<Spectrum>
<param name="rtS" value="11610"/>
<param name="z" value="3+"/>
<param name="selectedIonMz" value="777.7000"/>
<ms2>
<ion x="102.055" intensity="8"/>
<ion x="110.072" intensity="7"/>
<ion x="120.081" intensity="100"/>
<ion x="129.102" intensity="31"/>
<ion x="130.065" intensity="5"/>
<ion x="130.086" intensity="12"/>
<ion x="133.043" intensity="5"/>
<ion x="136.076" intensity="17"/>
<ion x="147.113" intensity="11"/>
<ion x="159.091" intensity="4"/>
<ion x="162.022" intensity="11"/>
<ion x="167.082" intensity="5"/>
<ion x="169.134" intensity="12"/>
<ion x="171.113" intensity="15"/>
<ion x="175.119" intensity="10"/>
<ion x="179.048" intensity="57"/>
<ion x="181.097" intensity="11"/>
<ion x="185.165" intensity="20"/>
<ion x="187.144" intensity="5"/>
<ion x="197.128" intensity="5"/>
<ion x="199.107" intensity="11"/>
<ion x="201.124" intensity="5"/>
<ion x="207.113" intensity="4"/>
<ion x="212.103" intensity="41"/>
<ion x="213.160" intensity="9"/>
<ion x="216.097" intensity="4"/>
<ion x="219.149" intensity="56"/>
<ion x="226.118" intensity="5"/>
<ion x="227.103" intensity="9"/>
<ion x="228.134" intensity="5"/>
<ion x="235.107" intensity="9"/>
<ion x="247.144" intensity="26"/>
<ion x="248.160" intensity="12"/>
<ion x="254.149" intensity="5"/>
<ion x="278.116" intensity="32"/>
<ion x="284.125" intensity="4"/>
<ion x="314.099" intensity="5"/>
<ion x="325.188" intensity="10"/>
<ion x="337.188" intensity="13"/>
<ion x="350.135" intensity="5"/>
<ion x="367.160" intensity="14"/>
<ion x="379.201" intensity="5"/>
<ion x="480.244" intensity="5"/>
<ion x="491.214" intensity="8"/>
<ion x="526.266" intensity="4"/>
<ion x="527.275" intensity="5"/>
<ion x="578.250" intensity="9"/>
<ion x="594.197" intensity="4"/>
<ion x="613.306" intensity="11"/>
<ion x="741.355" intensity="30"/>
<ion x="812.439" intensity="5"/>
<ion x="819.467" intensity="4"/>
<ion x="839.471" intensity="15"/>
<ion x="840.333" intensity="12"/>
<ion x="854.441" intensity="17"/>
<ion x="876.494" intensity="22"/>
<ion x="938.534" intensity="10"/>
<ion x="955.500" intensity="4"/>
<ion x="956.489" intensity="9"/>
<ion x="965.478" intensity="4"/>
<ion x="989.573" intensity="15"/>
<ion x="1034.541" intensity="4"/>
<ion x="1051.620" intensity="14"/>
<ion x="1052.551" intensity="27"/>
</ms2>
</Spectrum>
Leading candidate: FVEDSFDPN(deam)INPTIGASFMTK (confidence 0.65); FVEDSFDPNIN(deam)PTIGASFMTK (confidence 0.35)
Protein match: Ras-related protein Rab-22A (RAB22A, Q9UL26); Species: Homo sapiens; Precursor neutral mass: 2330.078 Da
Assigned peaks (first sequence):
imm E	102.055
imm F	120.081
y1-H2O	129.102
y1-NH3	130.086
y1	147.113
internal IG	171.113
y3-H2O^2+	181.097
internal PT	199.107
internal SF-CO	207.113
internal NP	212.103
internal GAS	216.097
a2	219.149
internal IN	228.134
internal SF	235.107
b2	247.144
y2	248.160
internal INP	325.188
internal DSF	350.135
y3	379.201
b4	491.214
y4	526.266
b5	578.250
y5	613.306
y7	741.355
b7	840.333
y8	854.441
y9	955.500
y10-H2O	1034.541
y10	1052.551

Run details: Organism(s): Homo sapiens. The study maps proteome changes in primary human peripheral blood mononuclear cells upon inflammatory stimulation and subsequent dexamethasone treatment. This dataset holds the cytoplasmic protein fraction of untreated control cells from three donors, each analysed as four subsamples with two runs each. Sample details: material: peripheral blood mononuclear cells; treatment: untreated control; extract: cytoplasmic proteins; method: LC-MS/MS, Q Exactive. Enzyme: trypsin. Fragmented by HCD.